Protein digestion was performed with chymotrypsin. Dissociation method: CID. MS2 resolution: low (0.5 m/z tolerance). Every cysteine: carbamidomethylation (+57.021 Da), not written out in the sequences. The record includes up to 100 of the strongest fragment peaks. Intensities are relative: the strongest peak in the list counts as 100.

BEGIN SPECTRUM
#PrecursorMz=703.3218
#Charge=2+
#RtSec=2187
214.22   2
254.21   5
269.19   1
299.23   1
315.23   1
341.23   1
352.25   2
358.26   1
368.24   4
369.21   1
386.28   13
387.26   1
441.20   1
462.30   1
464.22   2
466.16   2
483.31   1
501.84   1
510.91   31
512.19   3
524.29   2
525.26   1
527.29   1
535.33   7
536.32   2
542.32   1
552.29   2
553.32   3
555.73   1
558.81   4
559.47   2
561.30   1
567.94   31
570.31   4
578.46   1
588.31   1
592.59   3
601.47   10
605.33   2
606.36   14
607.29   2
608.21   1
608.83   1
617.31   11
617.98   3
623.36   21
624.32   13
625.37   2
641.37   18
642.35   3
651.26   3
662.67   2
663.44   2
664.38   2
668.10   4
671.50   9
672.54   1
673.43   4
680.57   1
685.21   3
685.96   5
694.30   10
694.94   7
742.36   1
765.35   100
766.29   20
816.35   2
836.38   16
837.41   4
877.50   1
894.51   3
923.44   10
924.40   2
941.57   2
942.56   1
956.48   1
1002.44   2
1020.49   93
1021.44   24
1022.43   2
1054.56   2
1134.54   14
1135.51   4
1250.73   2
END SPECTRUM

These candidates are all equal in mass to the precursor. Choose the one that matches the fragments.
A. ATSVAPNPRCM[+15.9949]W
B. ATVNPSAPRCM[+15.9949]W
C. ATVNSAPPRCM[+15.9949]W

ATVNPSAPRCM[+15.9949]W, candidate B.

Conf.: 99%
Peak annotations: 512.19 (y3 +CM[+15.9949]W) | 765.35 (y5 +PR) | 836.38 (y6 +A) | 923.44 (y7 +S) | 1020.49 (y8 +P) | 510.91 (y8++) | 1134.54 (y9 +N) | 567.94 (y9++) | 617.31 (y10++ +V) | 386.28 (b4) | 570.31 (b6 +PS) | 641.37 (b7 +A) | 894.51 (b9 +PR) | 601.47 (b11++ +CM[+15.9949]) | 651.26 (y4-NH3) | 1002.44 (y8-H2O) | 558.81 (y9-H2O++) | 254.21 (b3-H2O) | 368.24 (b4-H2O) | 466.16 (b5-NH3) | 552.29 (b6-H2O) | 553.32 (b6-NH3) | 623.36 (b7-H2O) | 694.30 (precursor-H2O++) | 387.26 (b4 13C) | 642.35 (b7 13C) | 766.29 (y5 13C) | 837.41 (y6 13C) | 924.40 (y7 13C) | 1021.44 (y8 13C) | 1135.51 (y9 13C)